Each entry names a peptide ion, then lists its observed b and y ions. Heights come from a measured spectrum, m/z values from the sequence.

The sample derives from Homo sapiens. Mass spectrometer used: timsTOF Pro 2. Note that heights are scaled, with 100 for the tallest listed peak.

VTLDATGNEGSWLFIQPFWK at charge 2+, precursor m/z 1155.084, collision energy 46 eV
(577.3133,100) [y4]
(958.4476,33) [b10]
(705.3719,30) [y5]
(480.2605,24) [y3]
(1344.6431,23) [b13]
(333.1921,19) [y2]
(500.2715,18) [b5]
(1408.7412,17) [y11]
(818.4559,15) [y6]
(658.3406,11) [b7]
(1078.6084,11) [y8]
(601.3192,9) [b6]
(1604.7955,9) [b15]
(901.4261,6) [b9]
(1231.5590,6) [b12]
(429.2344,5) [b4]
(772.3835,5) [b8]
(965.5244,5) [y7]
(1264.6877,5) [y9]
(1651.8268,5) [y13]

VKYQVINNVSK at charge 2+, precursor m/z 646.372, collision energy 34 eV
(773.4516,100) [y7]
(1064.5735,57) [y9]
(447.2562,53) [y4]
(561.2991,43) [y5]
(391.2340,37) [b3]
(674.3832,35) [y6]
(959.5309,33) [b8]
(1192.6685,28) [y10]
(901.5101,18) [y8]

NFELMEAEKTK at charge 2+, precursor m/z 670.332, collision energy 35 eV
(764.3284,100) [b6]
(391.1612,80) [b3]
(248.1605,74) [y2]
(262.1186,69) [b2]
(376.2554,58) [y3]
(949.5023,52) [y8]
(705.3777,47) [y6]
(836.4182,45) [y7]
(576.3351,36) [y5]
(1092.5031,29) [b9]
(1078.5449,26) [y9]
(1225.6133,15) [y10]
(504.2453,12) [b4]
(505.2980,11) [y4]

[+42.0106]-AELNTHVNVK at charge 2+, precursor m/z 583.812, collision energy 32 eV
(360.2242,100) [y3]
(811.4421,98) [y7]
(924.5261,63) [y8]
(708.3311,46) [b6]
(697.3992,38) [y6]
(459.2926,21) [y4]
(596.3515,17) [y5]
(921.4424,17) [b8]
(807.3995,16) [b7]
(1020.5109,16) [b9]

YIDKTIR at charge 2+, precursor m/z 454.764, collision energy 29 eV
(632.3726,100) [y5]
(517.3456,61) [y4]
(389.2507,45) [y3]
(277.1547,31) [b2]
(745.4567,31) [y6]
(288.2030,28) [y2]
(520.2766,8) [b4]

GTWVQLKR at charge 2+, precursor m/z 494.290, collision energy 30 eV
(544.3566,100) [y4]
(643.4250,39) [y5]
(416.2980,30) [y3]
(829.5043,29) [y6]
(303.2139,20) [y2]
(345.1557,17) [b3]
(444.2242,7) [b4]
(572.2827,7) [b5]

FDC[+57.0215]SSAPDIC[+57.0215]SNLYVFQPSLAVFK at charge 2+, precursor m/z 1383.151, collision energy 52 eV
(1525.8413,100) [y13]
(889.5142,79) [y8]
(1036.5826,71) [y9]
(993.3982,60) [b9]
(1135.6510,60) [y10]
(464.2867,36) [y4]
(761.4556,33) [y7]

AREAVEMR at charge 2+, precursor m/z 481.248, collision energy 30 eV
(306.1594,100) [y2]
(435.2020,82) [y3]
(734.3502,66) [y6]
(527.2936,60) [b5]
(605.3076,45) [y5]
(357.1881,34) [b3]
(534.2704,34) [y4]
(656.3362,34) [b6]
(787.3767,19) [b7]
(428.2252,16) [b4]

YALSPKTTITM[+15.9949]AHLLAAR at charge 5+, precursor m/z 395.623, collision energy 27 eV
(543.3613,100) [y5]
(430.2773,45) [y4]
(340.7137,17) [y6(2+)]
(680.4202,13) [y6]
(235.1077,9) [b2]
(607.3397,7) [y11(2+)]
(246.1561,6) [y2]
(317.1932,4) [y3]
(829.4528,2) [b15(2+)]

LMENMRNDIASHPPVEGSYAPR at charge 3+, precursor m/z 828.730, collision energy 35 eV
(536.7747,100) [y10(2+)]
(1004.4288,88) [b8]
(975.4894,74) [y9]
(706.8241,69) [b12(2+)]
(605.3042,67) [y11(2+)]
(740.8808,53) [y14(2+)]
(1412.6409,47) [b12]
(917.9324,45) [b16(2+)]
(1296.6332,45) [y12]
(779.3682,40) [y7]
(1275.5820,40) [b11]
(1072.5422,17) [y10]